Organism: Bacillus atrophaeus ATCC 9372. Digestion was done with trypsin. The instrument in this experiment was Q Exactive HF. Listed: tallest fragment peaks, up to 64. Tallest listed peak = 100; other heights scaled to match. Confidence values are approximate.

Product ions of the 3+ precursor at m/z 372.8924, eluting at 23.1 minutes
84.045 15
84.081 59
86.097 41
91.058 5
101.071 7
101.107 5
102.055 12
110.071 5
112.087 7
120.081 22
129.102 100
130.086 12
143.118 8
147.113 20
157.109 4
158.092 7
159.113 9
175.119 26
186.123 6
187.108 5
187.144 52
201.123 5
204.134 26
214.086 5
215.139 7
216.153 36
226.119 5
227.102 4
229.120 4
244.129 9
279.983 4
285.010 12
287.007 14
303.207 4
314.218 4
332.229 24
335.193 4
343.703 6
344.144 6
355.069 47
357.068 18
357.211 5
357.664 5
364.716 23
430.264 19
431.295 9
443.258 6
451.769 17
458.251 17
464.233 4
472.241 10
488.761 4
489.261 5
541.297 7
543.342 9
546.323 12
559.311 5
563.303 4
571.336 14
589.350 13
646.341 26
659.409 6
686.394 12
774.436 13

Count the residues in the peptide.
It has 10 residues.

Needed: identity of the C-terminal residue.
It is lysine (K).

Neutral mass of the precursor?
The calculation (m/z − 1.00728) × 3 returns 1115.655 Da.

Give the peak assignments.
y1 147.113
y2 204.134
y3 332.229
y4 431.295
y4++ 216.153
y5 546.323
y6 659.409
y7 774.436
y8++ 451.769
b2 215.139
y1-H2O 129.102
y1-NH3 130.086
y2-H2O 186.123
y2-NH3 187.108
y3-H2O 314.218
y8-NH3++ 443.258
a2 187.144
internal DID 344.144
internal LKD 357.211
internal KDID 472.241
imm(K-NH3) 84.081
imm(L/I) 86.097
imm(K) 101.107

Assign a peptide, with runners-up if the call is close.
- TLKDIDVKGK: 0.99

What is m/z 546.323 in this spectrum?
What appears at m/z 546.323 is y5, namely the last 5 residues (DVKGK), charge 1+.

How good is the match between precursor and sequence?
Expected m/z 372.8923; deviation +0.3 ppm.

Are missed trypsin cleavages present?
The sequence shows 2: after K3 and K8.